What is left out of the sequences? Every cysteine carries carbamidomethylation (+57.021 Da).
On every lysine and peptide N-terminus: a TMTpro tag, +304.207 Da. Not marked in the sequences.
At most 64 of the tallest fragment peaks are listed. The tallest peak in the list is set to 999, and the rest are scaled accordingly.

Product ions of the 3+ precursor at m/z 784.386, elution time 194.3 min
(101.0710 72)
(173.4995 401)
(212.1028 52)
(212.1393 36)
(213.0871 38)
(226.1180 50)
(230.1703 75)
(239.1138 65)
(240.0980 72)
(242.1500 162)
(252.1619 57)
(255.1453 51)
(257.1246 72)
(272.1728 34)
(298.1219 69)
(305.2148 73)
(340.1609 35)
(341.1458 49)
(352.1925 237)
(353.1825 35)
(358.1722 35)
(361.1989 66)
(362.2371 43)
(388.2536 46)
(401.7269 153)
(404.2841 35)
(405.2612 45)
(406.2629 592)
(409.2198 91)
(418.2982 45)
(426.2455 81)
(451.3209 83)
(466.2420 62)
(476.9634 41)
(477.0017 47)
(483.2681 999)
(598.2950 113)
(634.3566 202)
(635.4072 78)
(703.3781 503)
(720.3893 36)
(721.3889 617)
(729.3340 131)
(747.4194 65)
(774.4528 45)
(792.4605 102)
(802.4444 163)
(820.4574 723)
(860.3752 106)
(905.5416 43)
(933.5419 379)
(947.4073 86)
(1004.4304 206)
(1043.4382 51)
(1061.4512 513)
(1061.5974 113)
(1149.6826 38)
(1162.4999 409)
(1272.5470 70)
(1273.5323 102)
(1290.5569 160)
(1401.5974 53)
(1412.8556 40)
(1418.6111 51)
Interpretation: TPMSVLQQTGGSMMDGPGPR, 99%
PTMs: only the fixed ones | Formula: C91[13C]7H164N26[15N]2O32S3 | Share of listed intensity explained: 78% | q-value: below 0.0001 | From protein: Serine/arginine repetitive matrix protein 2 (Srrm2, Q8BTI8) | Protein's organism: Mus musculus | Measured neutral mass: 2350.136 Da
Peaks accounted for: y5+ 483.2681 | b5+ 820.4574 | b4+ 721.3889 | b1+ 406.2629 | y11+ 1061.4512 | b4-H2O+ 703.3781 | y12+ 1162.4999 | b6+ 933.5419 | y10+ 1004.4304 | b3+ 634.3566 | b5-H2O+ 802.4444 | LQ internal 242.1500 | y13+ 1290.5569 | y7+ 729.3340 | y6+ 598.2950 | b7+ 1061.5974 | y8+ 860.3752 | a5+ 792.4605 | y13-NH3+ 1273.5323 | y4-NH3+ 409.2198 | y9+ 947.4073 | y4+ 426.2455 | whole tag 305.2148 | QQ internal 257.1246 | imm. Q 101.0710 | y13-H2O+ 1272.5470 | y5-NH3+ 466.2420 | y14-NH3+ 1401.5974 | GPG internal 212.1028 | y11-H2O+ 1043.4382 | y14+ 1418.6111 | y2-NH3+ 255.1453 | a6+ 905.5416 | QQT-H2O internal 340.1609 | QQT internal 358.1722 | y2+ 272.1728

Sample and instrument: Organism: Mus musculus. The proteins were cleaved with trypsin. Mass spectrometer Orbitrap Fusion, fragmentation HCD.